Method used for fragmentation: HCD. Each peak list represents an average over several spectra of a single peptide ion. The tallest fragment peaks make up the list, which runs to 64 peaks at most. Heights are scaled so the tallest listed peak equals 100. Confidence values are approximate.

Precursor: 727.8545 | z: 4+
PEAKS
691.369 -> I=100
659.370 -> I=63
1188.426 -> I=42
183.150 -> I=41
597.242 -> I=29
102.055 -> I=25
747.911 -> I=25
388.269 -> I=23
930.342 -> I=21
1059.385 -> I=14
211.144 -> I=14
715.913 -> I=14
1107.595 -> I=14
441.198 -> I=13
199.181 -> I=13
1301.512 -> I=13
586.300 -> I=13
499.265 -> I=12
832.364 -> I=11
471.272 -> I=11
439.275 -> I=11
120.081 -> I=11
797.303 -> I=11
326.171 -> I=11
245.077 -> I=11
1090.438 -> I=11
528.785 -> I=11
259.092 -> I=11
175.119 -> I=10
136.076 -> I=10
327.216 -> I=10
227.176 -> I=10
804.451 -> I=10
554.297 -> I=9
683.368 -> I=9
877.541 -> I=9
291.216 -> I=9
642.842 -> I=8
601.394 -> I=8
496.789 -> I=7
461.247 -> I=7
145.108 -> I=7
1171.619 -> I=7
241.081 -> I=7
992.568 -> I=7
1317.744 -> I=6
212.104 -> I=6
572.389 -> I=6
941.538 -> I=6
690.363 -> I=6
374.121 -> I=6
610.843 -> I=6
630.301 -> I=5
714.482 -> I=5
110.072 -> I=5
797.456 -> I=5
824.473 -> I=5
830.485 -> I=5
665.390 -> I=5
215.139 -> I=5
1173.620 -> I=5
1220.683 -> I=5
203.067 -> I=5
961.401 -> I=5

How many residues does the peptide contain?
The peptide has 22 residues.

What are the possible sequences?
[+144.1021]-S[+79.9663]LGDMSDEELLLPIDDYLAM[+15.9949]K[+144.1021]R
P(correct): 99%

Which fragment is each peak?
{"y1+": 175.12, "y4+": 665.39, "y6+": 941.54, "y6++": 471.27, "y7++": 528.79, "y8++": 586.30, "y9++": 642.84, "y10++": 691.37, "y10+++": 461.25, "y11++": 747.91, "y12++": 804.45, "b4+": 597.24, "b7+": 930.34, "b8+": 1059.39, "b9+": 1188.43, "b10+": 1301.51, "y4-CH4SO+": 601.39, "y5-CH4SO+": 714.48, "y6-CH4SO+": 877.54, "y6-CH4SO++": 439.28, "y7-CH4SO+": 992.57, "y7-CH4SO++": 496.79, "y8-CH4SO+": 1107.60, "y8-CH4SO++": 554.30, "y9-CH4SO+": 1220.68, "y9-CH4SO++": 610.84, "y10-CH4SO+": 1317.74, "y10-CH4SO++": 659.37, "y11-CH4SO++": 715.91, "b2-H3PO4+": 327.22, "b4-H3PO4+": 499.27, "b5-H3PO4+": 630.30, "b6-H2O+": 797.30, "b7-H3PO4+": 832.36, "b8-H3PO4+": 961.40, "int LP-CO": 183.15, "int LL-CO": 199.18, "int SD": 203.07, "int LP": 211.14, "int LL": 227.18, "int EE-H2O": 241.08, "int DE": 245.08, "int EE": 259.09, "int PID": 326.17, "int DEE": 374.12, "int PIDD": 441.20, "imm(E)": 102.06, "imm(Y)": 136.08, "whole tag": 145.11}

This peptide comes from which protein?
Titin (Ttn, A2ASS6), residues 33875 to 33896.

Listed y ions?
y1, y4, y6, y7, y8, y9, y10, y11 and y12.

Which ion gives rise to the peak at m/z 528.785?
m/z 528.785 represents y7++, namely the last 7 residues (DYLAMKR), charge 2+.

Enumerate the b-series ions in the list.
b4, b7, b8, b9 and b10.